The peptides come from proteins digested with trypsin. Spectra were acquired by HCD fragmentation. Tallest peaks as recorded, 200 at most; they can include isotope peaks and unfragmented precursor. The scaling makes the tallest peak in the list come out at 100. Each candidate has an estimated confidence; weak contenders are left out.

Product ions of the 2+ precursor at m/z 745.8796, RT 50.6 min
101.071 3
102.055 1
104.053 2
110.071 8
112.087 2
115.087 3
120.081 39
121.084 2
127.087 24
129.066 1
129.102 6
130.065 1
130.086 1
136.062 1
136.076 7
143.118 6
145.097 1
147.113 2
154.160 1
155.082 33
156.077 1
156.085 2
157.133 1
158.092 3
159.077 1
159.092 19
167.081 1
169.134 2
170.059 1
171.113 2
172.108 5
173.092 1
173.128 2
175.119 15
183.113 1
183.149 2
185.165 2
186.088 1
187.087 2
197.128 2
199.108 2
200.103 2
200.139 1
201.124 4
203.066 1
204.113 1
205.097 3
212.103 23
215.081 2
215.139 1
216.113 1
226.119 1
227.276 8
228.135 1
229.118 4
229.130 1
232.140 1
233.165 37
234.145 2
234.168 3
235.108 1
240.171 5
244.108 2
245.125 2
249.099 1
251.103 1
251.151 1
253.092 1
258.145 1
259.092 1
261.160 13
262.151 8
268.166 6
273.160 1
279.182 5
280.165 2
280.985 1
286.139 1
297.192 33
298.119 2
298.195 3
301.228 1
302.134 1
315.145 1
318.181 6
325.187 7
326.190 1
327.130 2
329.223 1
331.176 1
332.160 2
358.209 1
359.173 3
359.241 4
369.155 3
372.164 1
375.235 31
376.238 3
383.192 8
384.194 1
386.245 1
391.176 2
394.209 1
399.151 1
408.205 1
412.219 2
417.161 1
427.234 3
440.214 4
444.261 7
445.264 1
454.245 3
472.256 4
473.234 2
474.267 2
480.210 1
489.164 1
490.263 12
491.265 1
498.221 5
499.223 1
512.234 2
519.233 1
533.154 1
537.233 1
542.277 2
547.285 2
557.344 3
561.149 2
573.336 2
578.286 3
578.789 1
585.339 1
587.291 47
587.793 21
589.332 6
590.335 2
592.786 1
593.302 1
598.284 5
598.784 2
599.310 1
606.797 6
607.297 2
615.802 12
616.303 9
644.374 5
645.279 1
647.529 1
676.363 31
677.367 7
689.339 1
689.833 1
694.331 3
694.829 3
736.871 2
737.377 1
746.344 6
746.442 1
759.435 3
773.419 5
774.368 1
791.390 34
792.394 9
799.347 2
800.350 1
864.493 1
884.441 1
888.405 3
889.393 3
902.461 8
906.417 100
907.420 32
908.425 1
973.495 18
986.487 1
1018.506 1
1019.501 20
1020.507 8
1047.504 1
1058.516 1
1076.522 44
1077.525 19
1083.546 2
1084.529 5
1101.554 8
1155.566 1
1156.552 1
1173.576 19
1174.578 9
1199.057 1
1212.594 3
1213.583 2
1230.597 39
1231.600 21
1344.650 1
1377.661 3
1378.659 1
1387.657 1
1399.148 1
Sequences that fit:
  LFGPGIDDSVDLSR - very strong, 99%
Monoisotopic mass: 1489.7413 Da
Precursor mass error: +2.3 ppm
Intensity explained: 73%
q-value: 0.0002
Measured neutral mass: 1489.745 Da
Termini: one end was not made by the enzyme
Peaks accounted for: 906.417 [y8], 587.291 [y11^2+], 1076.522 [y10], 120.081 [immonium F], 1230.597 [y12], 233.165 [a2], 791.390 [y7], 155.082 [internal GP], 907.420 [y8 isotope], 375.235 [y3], 676.363 [y6], 127.087 [internal GP-CO], 212.103 [internal GPG], 1231.600 [y12 isotope], 587.793 [y11^2+ isotope], 1019.501 [y9], 1077.525 [y10 isotope], 1173.576 [y11], 175.119 [y1], 261.160 [b2], 615.802 [y12^2+], 490.263 [y4], 1174.578 [y11 isotope], 792.394 [y7 isotope], 616.303 [y12^2+ isotope], 1020.507 [y9 isotope], 262.151 [y2], 383.192 [internal PGID], 677.367 [y6 isotope], 444.261 [a5], 325.187 [internal GPGI], 268.166 [internal PGI], 318.181 [b3], 606.797 [y12-H2O^2+], 143.118 [internal GI-CO], 589.332 [y5], 498.221 [internal PGIDD], 472.256 [b5], 201.124 [internal LS], 229.118 [internal ID], 158.092 [y1-NH3], 234.168 [a2 isotope], 376.238 [y3 isotope], 1212.594 [y12-H2O], 889.393 [y8-NH3], 888.405 [y8-H2O], 1377.661 [y13], 454.245 [b5-H2O], 359.173 [internal FGPG], 557.344 [a6], 578.286 [y11-H2O^2+], 205.097 [internal FG], 736.871 [prec-H2O^2+], 245.125 [y2-NH3], 607.297 [y12-H2O^2+ isotope], 112.087 [immonium R-NH3], 121.084 [immonium F isotope], 473.234 [y4-NH3], 173.128 [internal LS-CO], 156.085 [internal GP isotope], 171.113 [internal GI], 590.335 [y5 isotope], 491.265 [y4 isotope], 1378.659 [y13 isotope], 689.339 [y13^2+], 358.209 [y3-NH3], 286.139 [internal GID], 302.134 [internal DSV], 578.789 [y11-H2O^2+ isotope], 1058.516 [y10-H2O], 203.066 [internal DS], 183.113 [internal LS-H2O], 445.264 [a5 isotope], 1155.566 [y11-H2O], 417.161 [internal DDSV], 384.194 [internal PGID isotope], 499.223 [internal PGIDD isotope], 326.190 [internal GPGI isotope], 585.339 [b6], 908.425 [y8 2nd isotope], 737.377 [prec-H2O^2+ isotope], 1156.552 [y11-NH3], 774.368 [y7-NH3]